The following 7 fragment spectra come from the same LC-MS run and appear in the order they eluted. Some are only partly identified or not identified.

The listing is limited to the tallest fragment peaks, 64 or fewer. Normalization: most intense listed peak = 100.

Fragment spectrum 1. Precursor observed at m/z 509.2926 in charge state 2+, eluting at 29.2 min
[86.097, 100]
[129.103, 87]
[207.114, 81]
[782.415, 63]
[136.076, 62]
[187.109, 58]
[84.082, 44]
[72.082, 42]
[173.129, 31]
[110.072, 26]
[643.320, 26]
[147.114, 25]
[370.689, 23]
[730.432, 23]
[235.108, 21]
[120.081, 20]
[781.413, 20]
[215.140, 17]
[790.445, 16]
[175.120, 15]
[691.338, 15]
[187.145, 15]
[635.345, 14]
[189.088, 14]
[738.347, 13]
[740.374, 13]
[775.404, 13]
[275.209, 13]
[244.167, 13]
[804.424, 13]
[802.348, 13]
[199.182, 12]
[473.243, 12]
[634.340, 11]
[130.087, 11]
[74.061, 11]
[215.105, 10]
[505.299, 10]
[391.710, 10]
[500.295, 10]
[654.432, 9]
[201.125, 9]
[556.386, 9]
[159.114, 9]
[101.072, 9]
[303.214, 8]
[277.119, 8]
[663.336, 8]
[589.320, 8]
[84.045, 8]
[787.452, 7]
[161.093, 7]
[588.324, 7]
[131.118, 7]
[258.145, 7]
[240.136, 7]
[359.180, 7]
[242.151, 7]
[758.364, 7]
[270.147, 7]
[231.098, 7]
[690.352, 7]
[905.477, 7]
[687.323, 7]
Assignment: TSVC[Propionamide]ALKPK [0.70]
Assignments:
[86.097, 100] imm(L/I)
[129.103, 87] y1-H2O
[207.114, 81] none
[782.415, 63] none
[136.076, 62] none
[187.109, 58] none
[84.082, 44] imm(K-NH3)
[72.082, 42] imm(V)
[173.129, 31] none
[110.072, 26] none
[643.320, 26] none
[147.114, 25] y1
[370.689, 23] none
[730.432, 23] y6
[235.108, 21] none
[120.081, 20] none
[781.413, 20] none
[215.140, 17] none
[790.445, 16] none
[175.120, 15] none
[691.338, 15] none
[187.145, 15] none
[635.345, 14] none
[189.088, 14] b2
[738.347, 13] none
[740.374, 13] none
[775.404, 13] none
[275.209, 13] none
[244.167, 13] y2
[804.424, 13] none
[802.348, 13] none
[199.182, 12] none
[473.243, 12] none
[634.340, 11] none
[130.087, 11] y1-NH3
[74.061, 11] a1
[215.105, 10] none
[505.299, 10] none
[391.710, 10] none
[500.295, 10] precursor-H2O(2+)
[654.432, 9] none
[201.125, 9] none
[556.386, 9] y5
[159.114, 9] none
[101.072, 9] none
[303.214, 8] none
[277.119, 8] none
[663.336, 8] none
[589.320, 8] none
[84.045, 8] none
[787.452, 7] none
[161.093, 7] a2
[588.324, 7] none
[131.118, 7] none
[258.145, 7] none
[240.136, 7] none
[359.180, 7] none
[242.151, 7] none
[758.364, 7] none
[270.147, 7] b3-H2O
[231.098, 7] none
[690.352, 7] none
[905.477, 7] none
[687.323, 7] none

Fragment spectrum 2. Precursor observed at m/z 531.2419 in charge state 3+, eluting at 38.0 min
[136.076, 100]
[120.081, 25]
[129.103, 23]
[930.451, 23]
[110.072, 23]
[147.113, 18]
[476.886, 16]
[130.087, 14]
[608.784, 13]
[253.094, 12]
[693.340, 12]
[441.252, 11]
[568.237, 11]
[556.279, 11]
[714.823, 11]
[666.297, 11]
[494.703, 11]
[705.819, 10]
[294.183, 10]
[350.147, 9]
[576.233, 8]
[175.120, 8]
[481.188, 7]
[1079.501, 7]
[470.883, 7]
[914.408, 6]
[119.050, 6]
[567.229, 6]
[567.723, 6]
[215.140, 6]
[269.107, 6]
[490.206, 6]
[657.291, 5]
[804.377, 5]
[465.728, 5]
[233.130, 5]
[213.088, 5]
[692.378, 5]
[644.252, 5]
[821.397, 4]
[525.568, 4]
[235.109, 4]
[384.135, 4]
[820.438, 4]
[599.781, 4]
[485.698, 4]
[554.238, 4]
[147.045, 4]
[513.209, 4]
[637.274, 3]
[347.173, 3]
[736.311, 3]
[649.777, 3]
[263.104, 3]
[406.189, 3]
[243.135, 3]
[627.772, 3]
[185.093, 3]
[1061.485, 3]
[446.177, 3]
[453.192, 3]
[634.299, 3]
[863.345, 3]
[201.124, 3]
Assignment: YPDHM[Oxidation]KQ[Ammonia-loss]HDFFK [0.70]
Assignments:
[136.076, 100] imm(Y)
[120.081, 25] imm(F)
[129.103, 23] y1-H2O
[930.451, 23] none
[110.072, 23] imm(H)
[147.113, 18] y1
[476.886, 16] y11(3+)
[130.087, 14] y1-NH3
[608.784, 13] y9(2+)
[253.094, 12] internal-DH
[693.340, 12] y5
[441.252, 11] y3
[568.237, 11] none
[556.279, 11] y4
[714.823, 11] y11(2+)
[666.297, 11] y10(2+)
[494.703, 11] none
[705.819, 10] y11-H2O(2+)
[294.183, 10] y2
[350.147, 9] internal-PDH
[576.233, 8] b9(2+)
[175.120, 8] none
[481.188, 7] none
[1079.501, 7] y8
[470.883, 7] none
[914.408, 6] none
[119.050, 6] none
[567.229, 6] b9-H2O(2+)
[567.723, 6] b9-NH3(2+)
[215.140, 6] none
[269.107, 6] none
[490.206, 6] none
[657.291, 5] y10-H2O(2+)
[804.377, 5] y6
[465.728, 5] none
[233.130, 5] a2
[213.088, 5] internal-PD
[692.378, 5] none
[644.252, 5] none
[821.397, 4] none
[525.568, 4] precursor-NH3(3+)
[235.109, 4] internal-DF-CO
[384.135, 4] none
[820.438, 4] none
[599.781, 4] y9-H2O(2+)
[485.698, 4] none
[554.238, 4] none
[147.045, 4] none
[513.209, 4] b4
[637.274, 3] none
[347.173, 3] y5(2+)
[736.311, 3] internal-PDHM[Oxidation]KQ[Ammonia-loss]
[649.777, 3] b10(2+)
[263.104, 3] internal-DF
[406.189, 3] y9(3+)
[243.135, 3] none
[627.772, 3] none
[185.093, 3] internal-PD-CO
[1061.485, 3] y8-H2O
[446.177, 3] none
[453.192, 3] none
[634.299, 3] y10-CH4SO(2+)
[863.345, 3] none
[201.124, 3] none

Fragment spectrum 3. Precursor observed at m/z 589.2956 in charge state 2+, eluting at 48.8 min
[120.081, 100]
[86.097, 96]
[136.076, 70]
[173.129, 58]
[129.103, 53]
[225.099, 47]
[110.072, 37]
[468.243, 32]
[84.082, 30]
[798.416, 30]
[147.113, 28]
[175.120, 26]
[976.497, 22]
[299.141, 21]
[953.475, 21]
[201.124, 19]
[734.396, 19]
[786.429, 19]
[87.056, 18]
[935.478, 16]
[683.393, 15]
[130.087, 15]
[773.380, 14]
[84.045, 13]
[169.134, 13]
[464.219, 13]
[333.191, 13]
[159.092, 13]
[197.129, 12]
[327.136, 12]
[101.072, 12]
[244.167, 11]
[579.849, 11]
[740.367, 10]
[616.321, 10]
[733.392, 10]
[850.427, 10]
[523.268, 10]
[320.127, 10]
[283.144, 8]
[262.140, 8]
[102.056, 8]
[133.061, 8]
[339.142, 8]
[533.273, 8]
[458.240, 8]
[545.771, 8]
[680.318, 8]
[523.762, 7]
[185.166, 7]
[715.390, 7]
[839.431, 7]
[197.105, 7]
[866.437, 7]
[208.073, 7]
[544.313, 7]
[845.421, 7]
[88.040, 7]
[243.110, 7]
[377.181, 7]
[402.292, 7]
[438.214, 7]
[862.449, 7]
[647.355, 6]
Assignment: SHNVYIMADK [0.90]
Assignments:
[120.081, 100] none
[86.097, 96] imm(L/I)
[136.076, 70] imm(Y)
[173.129, 58] none
[129.103, 53] y1-H2O
[225.099, 47] b2
[110.072, 37] imm(H)
[468.243, 32] y8-H2O(2+)
[84.082, 30] imm(K-NH3)
[798.416, 30] none
[147.113, 28] y1
[175.120, 26] none
[976.497, 22] none
[299.141, 21] none
[953.475, 21] y8
[201.124, 19] none
[734.396, 19] none
[786.429, 19] none
[87.056, 18] imm(N)
[935.478, 16] y8-H2O
[683.393, 15] none
[130.087, 15] y1-NH3
[773.380, 14] none
[84.045, 13] none
[169.134, 13] none
[464.219, 13] y4
[333.191, 13] none
[159.092, 13] none
[197.129, 12] none
[327.136, 12] none
[101.072, 12] none
[244.167, 11] none
[579.849, 11] none
[740.367, 10] y6
[616.321, 10] none
[733.392, 10] none
[850.427, 10] none
[523.268, 10] none
[320.127, 10] none
[283.144, 8] none
[262.140, 8] y2
[102.056, 8] none
[133.061, 8] none
[339.142, 8] b3
[533.273, 8] none
[458.240, 8] none
[545.771, 8] y9(2+)
[680.318, 8] none
[523.762, 7] none
[185.166, 7] none
[715.390, 7] none
[839.431, 7] y7
[197.105, 7] a2
[866.437, 7] none
[208.073, 7] none
[544.313, 7] none
[845.421, 7] none
[88.040, 7] imm(D)
[243.110, 7] none
[377.181, 7] internal-NVY
[402.292, 7] none
[438.214, 7] b4
[862.449, 7] none
[647.355, 6] none

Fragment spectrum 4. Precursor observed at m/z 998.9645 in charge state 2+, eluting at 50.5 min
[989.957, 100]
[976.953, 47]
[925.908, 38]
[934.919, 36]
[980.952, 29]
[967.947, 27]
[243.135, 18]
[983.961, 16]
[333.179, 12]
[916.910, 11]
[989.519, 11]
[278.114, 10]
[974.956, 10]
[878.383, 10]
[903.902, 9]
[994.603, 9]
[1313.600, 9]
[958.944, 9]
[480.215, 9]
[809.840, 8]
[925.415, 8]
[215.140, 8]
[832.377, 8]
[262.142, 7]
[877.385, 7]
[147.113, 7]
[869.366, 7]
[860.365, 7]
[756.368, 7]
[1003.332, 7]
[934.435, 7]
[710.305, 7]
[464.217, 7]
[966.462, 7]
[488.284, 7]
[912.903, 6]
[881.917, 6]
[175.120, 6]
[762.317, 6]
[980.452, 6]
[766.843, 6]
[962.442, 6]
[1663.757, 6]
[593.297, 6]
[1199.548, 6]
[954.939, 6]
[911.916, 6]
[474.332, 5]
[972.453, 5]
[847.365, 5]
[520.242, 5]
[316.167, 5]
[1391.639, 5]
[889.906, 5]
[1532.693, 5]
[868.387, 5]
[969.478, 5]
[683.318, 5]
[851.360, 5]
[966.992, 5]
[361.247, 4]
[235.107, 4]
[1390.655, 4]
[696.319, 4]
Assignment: FSVSGEGEGDATYGKLTLK, carrying a calcium ion in place of two protons (+37.947 Da) at an undetermined site [0.90]
Assignments:
[989.957, 100] precursor-H2O(2+)
[976.953, 47] none
[925.908, 38] b18(2+)
[934.919, 36] none
[980.952, 29] none
[967.947, 27] none
[243.135, 18] none
[983.961, 16] none
[333.179, 12] none
[916.910, 11] b18-H2O(2+)
[989.519, 11] none
[278.114, 10] none
[974.956, 10] none
[878.383, 10] none
[903.902, 9] none
[994.603, 9] y9
[1313.600, 9] none
[958.944, 9] none
[480.215, 9] none
[809.840, 8] b16-H2O(2+)
[925.415, 8] y18(2+)
[215.140, 8] none
[832.377, 8] y16(2+)
[262.142, 7] none
[877.385, 7] none
[147.113, 7] y1
[869.366, 7] b17(2+)
[860.365, 7] b17-H2O(2+)
[756.368, 7] none
[1003.332, 7] b10
[934.435, 7] none
[710.305, 7] none
[464.217, 7] none
[966.462, 7] none
[488.284, 7] none
[912.903, 6] none
[881.917, 6] y17(2+)
[175.120, 6] none
[762.317, 6] none
[980.452, 6] none
[766.843, 6] none
[962.442, 6] none
[1663.757, 6] y16
[593.297, 6] none
[1199.548, 6] none
[954.939, 6] none
[911.916, 6] none
[474.332, 5] y4
[972.453, 5] none
[847.365, 5] none
[520.242, 5] none
[316.167, 5] b3-H2O
[1391.639, 5] none
[889.906, 5] none
[1532.693, 5] none
[868.387, 5] none
[969.478, 5] none
[683.318, 5] none
[851.360, 5] none
[966.992, 5] none
[361.247, 4] y3
[235.107, 4] b2
[1390.655, 4] y13
[696.319, 4] none

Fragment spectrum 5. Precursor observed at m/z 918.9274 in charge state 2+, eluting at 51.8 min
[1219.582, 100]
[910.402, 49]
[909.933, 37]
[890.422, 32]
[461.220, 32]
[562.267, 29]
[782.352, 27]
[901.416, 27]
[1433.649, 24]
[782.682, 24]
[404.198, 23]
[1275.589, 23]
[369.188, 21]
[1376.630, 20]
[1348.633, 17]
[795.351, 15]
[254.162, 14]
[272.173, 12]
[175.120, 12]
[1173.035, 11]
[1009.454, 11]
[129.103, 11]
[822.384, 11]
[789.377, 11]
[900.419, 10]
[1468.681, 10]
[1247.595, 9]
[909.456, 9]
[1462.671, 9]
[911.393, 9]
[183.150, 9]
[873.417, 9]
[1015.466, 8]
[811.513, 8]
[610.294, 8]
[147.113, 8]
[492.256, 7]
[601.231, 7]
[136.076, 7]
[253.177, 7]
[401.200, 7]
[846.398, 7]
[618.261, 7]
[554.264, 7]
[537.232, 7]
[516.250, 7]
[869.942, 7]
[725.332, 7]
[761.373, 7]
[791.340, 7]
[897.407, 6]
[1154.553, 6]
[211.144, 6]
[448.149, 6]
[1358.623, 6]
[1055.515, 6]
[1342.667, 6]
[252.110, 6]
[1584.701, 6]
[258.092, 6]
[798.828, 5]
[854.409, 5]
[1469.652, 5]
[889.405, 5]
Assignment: GIGM[Oxidation]NEPLVDC[Carbamidomethyl]E[Methyl]GYPR [0.90]
Assignments:
[1219.582, 100] y10
[910.402, 49] precursor-NH3(2+)
[909.933, 37] precursor-H2O(2+)
[890.422, 32] y15(2+)
[461.220, 32] none
[562.267, 29] none
[782.352, 27] none
[901.416, 27] none
[1433.649, 24] none
[782.682, 24] none
[404.198, 23] none
[1275.589, 23] none
[369.188, 21] none
[1376.630, 20] none
[1348.633, 17] y11
[795.351, 15] y6
[254.162, 14] y2-H2O
[272.173, 12] y2
[175.120, 12] y1
[1173.035, 11] none
[1009.454, 11] y8
[129.103, 11] none
[822.384, 11] none
[789.377, 11] none
[900.419, 10] none
[1468.681, 10] none
[1247.595, 9] none
[909.456, 9] b9-H2O
[1462.671, 9] y12
[911.393, 9] none
[183.150, 9] none
[873.417, 9] none
[1015.466, 8] none
[811.513, 8] none
[610.294, 8] y10(2+)
[147.113, 8] none
[492.256, 7] y4
[601.231, 7] b6-NH3
[136.076, 7] imm(Y)
[253.177, 7] none
[401.200, 7] none
[846.398, 7] none
[618.261, 7] b6
[554.264, 7] b6-CH4SO
[537.232, 7] none
[516.250, 7] none
[869.942, 7] none
[725.332, 7] none
[761.373, 7] none
[791.340, 7] none
[897.407, 6] none
[1154.553, 6] none
[211.144, 6] none
[448.149, 6] none
[1358.623, 6] none
[1055.515, 6] none
[1342.667, 6] none
[252.110, 6] none
[1584.701, 6] none
[258.092, 6] none
[798.828, 5] none
[854.409, 5] none
[1469.652, 5] none
[889.405, 5] none

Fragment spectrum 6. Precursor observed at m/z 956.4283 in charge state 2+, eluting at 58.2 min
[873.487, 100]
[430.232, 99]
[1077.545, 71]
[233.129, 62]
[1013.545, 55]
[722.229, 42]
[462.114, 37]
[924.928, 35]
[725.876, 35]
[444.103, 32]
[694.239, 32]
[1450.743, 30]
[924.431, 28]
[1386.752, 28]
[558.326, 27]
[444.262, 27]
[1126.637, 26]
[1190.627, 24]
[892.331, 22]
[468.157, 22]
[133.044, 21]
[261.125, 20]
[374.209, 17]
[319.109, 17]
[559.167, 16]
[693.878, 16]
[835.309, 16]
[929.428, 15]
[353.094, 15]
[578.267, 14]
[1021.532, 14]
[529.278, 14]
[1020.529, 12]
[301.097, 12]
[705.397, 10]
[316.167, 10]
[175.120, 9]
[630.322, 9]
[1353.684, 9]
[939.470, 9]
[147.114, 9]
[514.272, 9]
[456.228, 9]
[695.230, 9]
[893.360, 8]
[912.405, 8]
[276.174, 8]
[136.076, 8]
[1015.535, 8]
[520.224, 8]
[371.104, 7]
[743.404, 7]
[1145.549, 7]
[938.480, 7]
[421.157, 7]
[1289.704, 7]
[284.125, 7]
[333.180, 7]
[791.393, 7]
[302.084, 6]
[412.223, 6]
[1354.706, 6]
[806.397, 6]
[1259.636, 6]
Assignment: C[Pyro-carbamidomethyl]ASC[Carbamidomethyl]PYLGM[Oxidation]PAFKPGEK [0.70]
Assignments:
[873.487, 100] y8
[430.232, 99] y4
[1077.545, 71] y10
[233.129, 62] internal-PY-CO
[1013.545, 55] y10-CH4SO
[722.229, 42] b6
[462.114, 37] b4
[924.928, 35] precursor-CH4SO(2+) 13C
[725.876, 35] y13(2+)
[444.103, 32] b4-H2O
[694.239, 32] a6
[1450.743, 30] y13
[924.431, 28] precursor-CH4SO(2+)
[1386.752, 28] y13-CH4SO
[558.326, 27] y5
[444.262, 27] internal-PAFK
[1126.637, 26] y11-CH4SO
[1190.627, 24] y11
[892.331, 22] b8
[468.157, 22] none
[133.044, 21] imm(C(cam))
[261.125, 20] internal-PY
[374.209, 17] internal-PYL
[319.109, 17] internal-ASC[Carbamidomethyl]
[559.167, 16] b5
[693.878, 16] y13-CH4SO(2+)
[835.309, 16] b7
[929.428, 15] none
[353.094, 15] none
[578.267, 14] internal-PYLGM[Oxidation]
[1021.532, 14] y9 13C
[529.278, 14] none
[1020.529, 12] y9
[301.097, 12] internal-ASC[Carbamidomethyl]-H2O
[705.397, 10] y6
[316.167, 10] internal-PAF
[175.120, 9] none
[630.322, 9] none
[1353.684, 9] y12
[939.470, 9] none
[147.114, 9] y1
[514.272, 9] none
[456.228, 9] none
[695.230, 9] none
[893.360, 8] none
[912.405, 8] none
[276.174, 8] internal-FK
[136.076, 8] imm(Y)
[1015.535, 8] none
[520.224, 8] none
[371.104, 7] none
[743.404, 7] none
[1145.549, 7] none
[938.480, 7] none
[421.157, 7] internal-C[Carbamidomethyl]PY
[1289.704, 7] none
[284.125, 7] internal-PGE
[333.180, 7] y3
[791.393, 7] none
[302.084, 6] b3
[412.223, 6] y4-H2O
[1354.706, 6] none
[806.397, 6] none
[1259.636, 6] none

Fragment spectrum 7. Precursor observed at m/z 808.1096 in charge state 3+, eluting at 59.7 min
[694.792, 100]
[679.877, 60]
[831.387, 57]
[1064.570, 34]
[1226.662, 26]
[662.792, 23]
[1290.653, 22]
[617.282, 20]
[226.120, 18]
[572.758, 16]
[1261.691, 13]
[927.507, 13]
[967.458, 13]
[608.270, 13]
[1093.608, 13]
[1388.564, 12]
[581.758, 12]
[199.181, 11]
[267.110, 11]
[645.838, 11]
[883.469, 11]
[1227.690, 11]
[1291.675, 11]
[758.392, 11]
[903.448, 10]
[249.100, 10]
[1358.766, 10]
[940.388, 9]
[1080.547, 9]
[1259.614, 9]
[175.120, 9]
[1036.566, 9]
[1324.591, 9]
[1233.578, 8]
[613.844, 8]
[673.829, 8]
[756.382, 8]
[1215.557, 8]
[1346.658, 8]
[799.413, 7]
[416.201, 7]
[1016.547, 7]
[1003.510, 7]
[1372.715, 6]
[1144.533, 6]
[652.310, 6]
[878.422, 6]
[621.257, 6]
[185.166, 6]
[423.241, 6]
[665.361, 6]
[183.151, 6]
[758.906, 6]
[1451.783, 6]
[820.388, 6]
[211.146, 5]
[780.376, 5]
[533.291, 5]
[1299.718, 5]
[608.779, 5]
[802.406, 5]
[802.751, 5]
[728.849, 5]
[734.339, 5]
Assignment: ARDIITAWHPPAPLPSPGTTAPR [0.90]
Assignments:
[694.792, 100] none
[679.877, 60] y14(2+)
[831.387, 57] none
[1064.570, 34] b9
[1226.662, 26] none
[662.792, 23] none
[1290.653, 22] none
[617.282, 20] none
[226.120, 18] none
[572.758, 16] none
[1261.691, 13] y13
[927.507, 13] b8
[967.458, 13] none
[608.270, 13] none
[1093.608, 13] y11
[1388.564, 12] none
[581.758, 12] none
[199.181, 11] none
[267.110, 11] none
[645.838, 11] none
[883.469, 11] y9
[1227.690, 11] none
[1291.675, 11] none
[758.392, 11] none
[903.448, 10] none
[249.100, 10] none
[1358.766, 10] none
[940.388, 9] none
[1080.547, 9] none
[1259.614, 9] none
[175.120, 9] y1
[1036.566, 9] none
[1324.591, 9] none
[1233.578, 8] none
[613.844, 8] none
[673.829, 8] none
[756.382, 8] none
[1215.557, 8] none
[1346.658, 8] none
[799.413, 7] none
[416.201, 7] none
[1016.547, 7] none
[1003.510, 7] none
[1372.715, 6] none
[1144.533, 6] none
[652.310, 6] none
[878.422, 6] none
[621.257, 6] none
[185.166, 6] none
[423.241, 6] none
[665.361, 6] b12(2+)
[183.151, 6] none
[758.906, 6] none
[1451.783, 6] none
[820.388, 6] none
[211.146, 5] none
[780.376, 5] none
[533.291, 5] none
[1299.718, 5] none
[608.779, 5] none
[802.406, 5] none
[802.751, 5] none
[728.849, 5] none
[734.339, 5] none

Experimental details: The sample analysed here came from Homo sapiens. The study asks how tyrosine phosphorylation of RIPK1 regulates TNF-induced cell death and inflammation. For the proteomics part, Flag-tagged human RIPK1 was overexpressed in HEK293T cells and immunoprecipitated to identify associated proteins, including candidate kinases, by LC-MS/MS of excised gel bands. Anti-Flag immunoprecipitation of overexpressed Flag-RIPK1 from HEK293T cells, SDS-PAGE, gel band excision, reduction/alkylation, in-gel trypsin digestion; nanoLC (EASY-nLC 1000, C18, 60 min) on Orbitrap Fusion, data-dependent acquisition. Recorded for this sample: strain: HEK293T; material: cells; genotype: overexpression of Flag-tagged human RIPK1; treatment: anti-Flag pull-down of Flag-RIPK1; extract: anti-Flag immunoprecipitate, in-gel tryptic digest. Proteolysis: trypsin. Instrument and fragmentation method: Orbitrap Fusion, HCD.